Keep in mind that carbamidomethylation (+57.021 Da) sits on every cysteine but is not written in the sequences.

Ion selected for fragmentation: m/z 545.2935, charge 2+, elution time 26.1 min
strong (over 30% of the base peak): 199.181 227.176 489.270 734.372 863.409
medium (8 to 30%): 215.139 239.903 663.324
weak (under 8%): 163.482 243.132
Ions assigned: {"863.409": "y(9)", "199.181": "a(2)", "489.270": "y(5)", "734.372": "y(8)", "227.176": "b(2)", "663.324": "y(7)", "215.139": "IE-CO internal", "243.132": "IE internal"}
Putative peptide: IIEASSPASSK
Confidence in the match: high, 90%
Competing matches: -
Modified residues: none | Formula: C46H80N12O18 | Precursor error: +1.0 ppm | Share of listed intensity explained: 96% | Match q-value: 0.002 | Observed mass: 1088.572 Da | Order taken from the database: P7-K11

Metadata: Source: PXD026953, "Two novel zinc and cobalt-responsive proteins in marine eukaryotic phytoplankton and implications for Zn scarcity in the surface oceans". Conditions of this sample: organism: Thalassiosira pseudonana; strain: CCMP1335; material: whole cells; treatment: cobalt added (no zinc); time: log phase; medium: EDTA-buffered trace metal seawater medium. Proteolysis was carried out with trypsin. The measurements were made on Q Exactive.